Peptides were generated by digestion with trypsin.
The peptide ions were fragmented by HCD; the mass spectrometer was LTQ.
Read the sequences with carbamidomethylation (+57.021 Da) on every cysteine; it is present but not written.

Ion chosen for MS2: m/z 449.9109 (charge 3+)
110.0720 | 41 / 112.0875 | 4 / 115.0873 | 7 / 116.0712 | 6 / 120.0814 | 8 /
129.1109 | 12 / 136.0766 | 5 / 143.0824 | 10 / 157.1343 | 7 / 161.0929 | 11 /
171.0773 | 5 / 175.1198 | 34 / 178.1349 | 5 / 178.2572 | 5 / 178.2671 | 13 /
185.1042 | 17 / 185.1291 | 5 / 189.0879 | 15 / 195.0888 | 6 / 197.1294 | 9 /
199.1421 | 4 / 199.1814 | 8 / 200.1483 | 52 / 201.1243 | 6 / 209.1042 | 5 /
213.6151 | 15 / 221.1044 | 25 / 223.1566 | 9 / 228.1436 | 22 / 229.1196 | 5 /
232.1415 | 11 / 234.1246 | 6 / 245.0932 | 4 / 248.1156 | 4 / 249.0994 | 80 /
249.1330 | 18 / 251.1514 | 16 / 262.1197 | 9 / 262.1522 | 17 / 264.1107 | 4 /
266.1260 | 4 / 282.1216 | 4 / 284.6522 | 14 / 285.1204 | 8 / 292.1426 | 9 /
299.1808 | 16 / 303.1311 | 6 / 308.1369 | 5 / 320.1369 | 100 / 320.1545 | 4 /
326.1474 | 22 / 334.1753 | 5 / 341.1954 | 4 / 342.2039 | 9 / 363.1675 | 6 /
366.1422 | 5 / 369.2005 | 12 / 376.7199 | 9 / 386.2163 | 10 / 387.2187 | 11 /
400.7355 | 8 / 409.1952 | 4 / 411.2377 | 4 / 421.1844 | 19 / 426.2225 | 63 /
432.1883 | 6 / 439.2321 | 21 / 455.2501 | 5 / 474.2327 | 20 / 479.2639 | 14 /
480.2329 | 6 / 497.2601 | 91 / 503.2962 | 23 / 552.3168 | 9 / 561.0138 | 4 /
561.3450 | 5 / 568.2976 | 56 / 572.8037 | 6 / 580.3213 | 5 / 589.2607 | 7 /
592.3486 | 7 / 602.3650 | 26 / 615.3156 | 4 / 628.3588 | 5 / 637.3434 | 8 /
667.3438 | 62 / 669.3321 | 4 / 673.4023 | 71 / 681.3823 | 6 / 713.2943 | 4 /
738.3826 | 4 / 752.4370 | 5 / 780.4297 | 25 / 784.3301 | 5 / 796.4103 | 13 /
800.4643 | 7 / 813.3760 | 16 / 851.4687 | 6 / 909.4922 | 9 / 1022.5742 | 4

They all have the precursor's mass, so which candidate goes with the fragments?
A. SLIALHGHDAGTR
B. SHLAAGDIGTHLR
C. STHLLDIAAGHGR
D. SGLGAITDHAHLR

C
b and y ions matched: 2 for A, 1 for B, 25 for C and 1 for D.

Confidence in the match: 99%
Annotated peaks:
  497.2601 y5
  426.2225 y4
  667.3438 b6
  568.2976 y6
  110.0720 imm H
  175.1198 y1
  780.4297 b7
  326.1474 b3
  439.2321 b4
  249.1330 y5(2+)
  185.1042 y3(2+)
  251.1514 int HL
  189.0879 b2
  213.6151 y4(2+)
  479.2639 int HLLD
  284.6522 y6(2+)
  796.4103 y8
  369.2005 y3
  232.1415 y2
  387.2187 y11(3+)
  161.0929 a2
  143.0824 int AA
  342.2039 int LLD
  552.3168 b5
  909.4922 y9
  223.1566 int HL-28
  157.1343 int IA-28
  115.0873 int AA-28
  851.4687 b8
  201.1243 int LD-28
  681.3823 y7
  195.0888 int GH
  480.2329 y5-17
  308.1369 b3-18
  171.0773 b2-18
  580.3213 y11(2+)
  334.1753 b6(2+)
  185.1291 int IA
  752.4370 a7
  455.2501 y9(2+)
  229.1196 int LD
  341.1954 y7(2+)
  411.2377 a4
  266.1260 int AGH
  409.1952 y4-17
  112.0875 imm R-17
  1022.5742 y10